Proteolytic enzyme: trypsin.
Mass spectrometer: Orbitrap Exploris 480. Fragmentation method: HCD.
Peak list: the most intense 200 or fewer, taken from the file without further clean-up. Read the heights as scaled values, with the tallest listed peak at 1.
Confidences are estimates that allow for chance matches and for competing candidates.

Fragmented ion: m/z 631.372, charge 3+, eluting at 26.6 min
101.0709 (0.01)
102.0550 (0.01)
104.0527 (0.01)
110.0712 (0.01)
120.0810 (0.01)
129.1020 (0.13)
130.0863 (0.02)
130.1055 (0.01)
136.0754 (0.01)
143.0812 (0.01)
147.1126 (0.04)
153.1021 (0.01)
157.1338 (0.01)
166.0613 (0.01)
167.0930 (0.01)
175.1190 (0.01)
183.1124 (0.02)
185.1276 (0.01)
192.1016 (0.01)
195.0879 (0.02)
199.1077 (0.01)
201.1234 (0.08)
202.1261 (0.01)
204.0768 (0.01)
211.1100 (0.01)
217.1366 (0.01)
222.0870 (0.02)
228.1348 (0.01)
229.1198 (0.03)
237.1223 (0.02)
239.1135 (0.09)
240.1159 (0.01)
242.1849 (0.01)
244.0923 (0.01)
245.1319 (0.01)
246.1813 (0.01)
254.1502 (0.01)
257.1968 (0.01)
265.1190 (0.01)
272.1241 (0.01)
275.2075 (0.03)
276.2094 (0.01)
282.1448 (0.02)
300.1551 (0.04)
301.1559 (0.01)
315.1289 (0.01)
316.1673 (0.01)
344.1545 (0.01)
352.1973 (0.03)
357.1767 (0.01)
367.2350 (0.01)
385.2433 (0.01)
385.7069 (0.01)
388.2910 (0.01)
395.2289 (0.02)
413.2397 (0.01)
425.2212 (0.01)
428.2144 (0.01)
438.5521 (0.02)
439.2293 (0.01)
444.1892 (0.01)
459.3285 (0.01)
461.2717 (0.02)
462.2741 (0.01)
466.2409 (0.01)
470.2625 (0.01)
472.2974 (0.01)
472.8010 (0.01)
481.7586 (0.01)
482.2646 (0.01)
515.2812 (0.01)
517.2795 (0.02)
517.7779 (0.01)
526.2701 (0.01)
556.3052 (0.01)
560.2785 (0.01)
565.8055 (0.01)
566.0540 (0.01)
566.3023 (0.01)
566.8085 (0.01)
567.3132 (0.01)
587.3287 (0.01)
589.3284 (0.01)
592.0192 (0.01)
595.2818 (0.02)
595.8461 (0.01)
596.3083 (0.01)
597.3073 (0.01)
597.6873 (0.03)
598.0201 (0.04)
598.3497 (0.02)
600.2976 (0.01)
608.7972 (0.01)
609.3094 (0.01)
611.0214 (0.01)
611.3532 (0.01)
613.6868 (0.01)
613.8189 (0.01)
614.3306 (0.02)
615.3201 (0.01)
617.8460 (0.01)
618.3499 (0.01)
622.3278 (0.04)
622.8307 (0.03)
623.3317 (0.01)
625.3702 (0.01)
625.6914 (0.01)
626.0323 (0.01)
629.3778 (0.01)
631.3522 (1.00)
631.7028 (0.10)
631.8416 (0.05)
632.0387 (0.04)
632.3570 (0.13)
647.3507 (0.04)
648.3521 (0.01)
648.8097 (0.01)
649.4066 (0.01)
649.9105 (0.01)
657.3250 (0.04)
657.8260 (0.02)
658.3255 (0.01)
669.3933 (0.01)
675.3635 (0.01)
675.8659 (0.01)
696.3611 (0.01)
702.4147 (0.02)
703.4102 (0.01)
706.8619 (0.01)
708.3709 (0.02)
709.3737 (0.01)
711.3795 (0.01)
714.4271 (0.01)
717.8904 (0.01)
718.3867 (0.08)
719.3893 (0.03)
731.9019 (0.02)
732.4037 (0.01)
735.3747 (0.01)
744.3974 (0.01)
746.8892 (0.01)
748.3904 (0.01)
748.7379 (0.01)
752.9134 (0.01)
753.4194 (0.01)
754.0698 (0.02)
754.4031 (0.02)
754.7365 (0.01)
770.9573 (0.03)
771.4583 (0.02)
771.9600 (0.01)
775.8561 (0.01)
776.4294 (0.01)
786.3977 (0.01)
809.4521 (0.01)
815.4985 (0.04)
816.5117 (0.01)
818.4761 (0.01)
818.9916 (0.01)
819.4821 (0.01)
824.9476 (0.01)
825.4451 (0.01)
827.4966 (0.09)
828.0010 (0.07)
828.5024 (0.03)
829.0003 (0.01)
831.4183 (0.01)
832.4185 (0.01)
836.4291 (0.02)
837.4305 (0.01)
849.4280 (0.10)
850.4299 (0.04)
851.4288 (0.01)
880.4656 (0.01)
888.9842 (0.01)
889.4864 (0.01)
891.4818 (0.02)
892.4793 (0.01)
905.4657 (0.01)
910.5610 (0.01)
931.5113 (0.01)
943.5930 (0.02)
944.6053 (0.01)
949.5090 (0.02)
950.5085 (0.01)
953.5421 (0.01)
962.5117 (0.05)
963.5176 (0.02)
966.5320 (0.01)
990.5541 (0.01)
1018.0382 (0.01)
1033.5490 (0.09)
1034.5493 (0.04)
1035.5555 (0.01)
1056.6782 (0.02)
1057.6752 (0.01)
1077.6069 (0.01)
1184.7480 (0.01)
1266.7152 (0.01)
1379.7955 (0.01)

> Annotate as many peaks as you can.
y1+ at 147.1126, y2+ at 275.2075, y3+ at 388.2910, y4+ at 459.3285, y6+ at 702.4147, y7+ at 815.4985, y8+ at 943.5930, y8++ at 472.2974, y9+ at 1056.6782, y11++ at 649.4066, y13++ at 770.9573, y14++ at 827.4966, y15+++ at 597.6873, b2+ at 239.1135, b3+ at 352.1973, b4+ at 466.2409, b5+ at 595.2818, b6+ at 708.3709, b7+ at 836.4291, b8+ at 949.5090, b9+ at 1077.6069, b10++ at 595.8461, b13++ at 752.9134, b14++ at 809.4521, y1-H2O+ at 129.1020, y1-NH3+ at 130.0863, y2-H2O+ at 257.1968, y14-NH3++ at 818.9916, b10-NH3++ at 587.3287, b13-NH3++ at 744.3974, p-H2O+++ at 625.3702, p-NH3+++ at 625.6914, int. NEA at 315.1289, int. LNE at 357.1767, int. INEA at 428.2144, int. LNEL at 470.2625, Q immonium at 101.0709, E immonium at 102.0550, H immonium at 110.0712, y1-H2O+ iso1 at 130.1055, b2+ iso1 at 240.1159, y2+ iso1 at 276.2094, y8++ iso1 at 472.8010, y15+++ iso1 at 598.0201, y15+++ iso2 at 598.3497, y11++ iso1 at 649.9105, b6+ iso1 at 709.3737, b13++ iso1 at 753.4194, y13++ iso1 at 771.4583, y13++ iso2 at 771.9600, y14++ iso1 at 828.0010, y14++ iso2 at 828.5024, y14++ iso3 at 829.0003, b7+ iso1 at 837.4305, b8+ iso1 at 950.5085, y9+ iso1 at 1057.6752

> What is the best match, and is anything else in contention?
THLNELQLKINEALKK [0.99]
Looks chimeric with: EVALMAWGEKK (2+), giving b2+ at 229.1198, b3+ at 300.1551, b4+ at 413.2397, y4+ at 461.2717, b6+ at 615.3201, y5+ at 647.3507, y6+ at 718.3867, y7+ at 849.4280, y8+ at 962.5117, y9+ at 1033.5490